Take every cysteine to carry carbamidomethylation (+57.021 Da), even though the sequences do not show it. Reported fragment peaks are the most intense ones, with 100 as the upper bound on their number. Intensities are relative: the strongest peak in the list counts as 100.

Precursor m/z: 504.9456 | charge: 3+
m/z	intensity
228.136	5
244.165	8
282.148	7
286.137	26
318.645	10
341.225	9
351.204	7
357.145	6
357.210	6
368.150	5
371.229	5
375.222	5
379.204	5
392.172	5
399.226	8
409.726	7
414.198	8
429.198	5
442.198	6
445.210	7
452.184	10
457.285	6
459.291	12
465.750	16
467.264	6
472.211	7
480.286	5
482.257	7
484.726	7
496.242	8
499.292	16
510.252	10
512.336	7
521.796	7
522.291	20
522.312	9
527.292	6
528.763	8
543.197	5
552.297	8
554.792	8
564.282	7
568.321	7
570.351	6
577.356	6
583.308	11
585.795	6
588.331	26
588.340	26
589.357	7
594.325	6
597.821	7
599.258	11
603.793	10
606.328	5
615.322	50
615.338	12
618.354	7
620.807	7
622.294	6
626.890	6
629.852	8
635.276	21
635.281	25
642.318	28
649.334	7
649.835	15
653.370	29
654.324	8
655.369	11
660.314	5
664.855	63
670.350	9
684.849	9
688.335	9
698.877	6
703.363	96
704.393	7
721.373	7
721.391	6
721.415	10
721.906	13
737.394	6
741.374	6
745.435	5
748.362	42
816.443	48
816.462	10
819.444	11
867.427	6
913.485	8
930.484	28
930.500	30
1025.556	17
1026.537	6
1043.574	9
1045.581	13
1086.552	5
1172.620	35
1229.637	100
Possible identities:
1. ALVGELNIN[+0.9840]ESKPK | secure
Calculated monoisotopic mass: 1511.8195 Da
Error: -3.0 ppm
Backbone bonds with an ion: 11 of 13
Measured neutral mass: 1511.815 Da
Stretches of unproven order: S11-K12, P13-K14
Peak annotations: 244.165 y2; 459.291 y4; 588.331 y5; 703.363 y6; 816.443 y7; 930.484 y8; 465.750 y8++; 1043.574 y9; 522.291 y9++; 1172.620 y10; 1229.637 y11; 615.322 y11++; 664.855 y12++; 721.391 y13++; 341.225 b4; 1025.556 y9-H2O; 1026.537 y9-NH3; 606.328 y11-H2O++; 228.136 LN internal; 286.137 VGE internal; 399.226 LVGE internal; 414.198 GELN internal

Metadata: The analysed material came from Chryseobacterium nematophagum. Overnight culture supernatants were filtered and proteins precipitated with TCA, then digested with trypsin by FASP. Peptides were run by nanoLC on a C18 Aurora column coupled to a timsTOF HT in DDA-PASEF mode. Recorded for this sample: material: culture supernatant (secreted proteins); genotype: wild type; time: overnight culture; extract: TCA precipitation. Enzyme: trypsin. Mass spectrometer: timsTOF HT.